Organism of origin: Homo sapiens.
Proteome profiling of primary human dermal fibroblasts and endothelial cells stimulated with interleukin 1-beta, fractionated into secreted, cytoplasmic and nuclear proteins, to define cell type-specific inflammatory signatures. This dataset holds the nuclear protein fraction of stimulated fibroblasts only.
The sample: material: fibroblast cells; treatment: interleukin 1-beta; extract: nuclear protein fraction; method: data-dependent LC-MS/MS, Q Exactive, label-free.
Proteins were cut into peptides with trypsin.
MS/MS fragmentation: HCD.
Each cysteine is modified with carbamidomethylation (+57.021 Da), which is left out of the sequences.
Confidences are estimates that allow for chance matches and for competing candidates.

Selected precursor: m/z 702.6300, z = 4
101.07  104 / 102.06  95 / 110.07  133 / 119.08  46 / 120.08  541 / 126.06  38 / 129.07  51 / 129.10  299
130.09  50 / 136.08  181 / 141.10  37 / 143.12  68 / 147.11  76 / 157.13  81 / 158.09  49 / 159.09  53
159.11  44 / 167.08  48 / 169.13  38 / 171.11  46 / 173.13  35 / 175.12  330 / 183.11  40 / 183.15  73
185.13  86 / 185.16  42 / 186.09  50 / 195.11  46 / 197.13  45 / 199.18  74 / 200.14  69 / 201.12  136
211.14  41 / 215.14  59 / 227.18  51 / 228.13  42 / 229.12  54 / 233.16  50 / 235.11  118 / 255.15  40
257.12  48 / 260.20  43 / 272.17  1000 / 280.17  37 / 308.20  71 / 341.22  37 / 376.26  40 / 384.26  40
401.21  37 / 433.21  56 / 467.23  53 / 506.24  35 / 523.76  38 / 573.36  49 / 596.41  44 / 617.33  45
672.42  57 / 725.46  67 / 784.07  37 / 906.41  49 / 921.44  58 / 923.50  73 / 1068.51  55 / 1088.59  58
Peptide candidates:
* AKAIIVEFAQQGLNAALFYENKDPR as its M+1 isotope	0.90
Matched intensity: 61%
Cleavages seen: 8 of 24
Species: Homo sapiens
Precursor neutral mass: 2806.491 Da (M+1 peak)
Stretches of unproven order: A1-K2, A3-I4, I5-V6, F8-L17, Y19-D23
Peaks accounted for:
- imm(Q), 101.07
- imm(E), 102.06
- imm(F), 120.08
- imm(Y), 136.08
- internal GL-CO, 143.12
- internal AI-CO, 157.13
- y1-NH3, 158.09
- internal GL, 171.11
- y1, 175.12
- b2-NH3, 183.11
- internal AI, 185.13
- internal QG, 186.09
- internal II-CO, 199.18
- b2, 200.14
- internal VE-CO, 201.12
- internal II, 227.18
- internal LN, 228.13
- internal VE, 229.12
- y2-NH3, 255.15
- internal QQ, 257.12
- y2, 272.17
- b4, 384.26
- b6, 596.41
- b7, 725.46
- y7, 921.44
- y8, 1068.51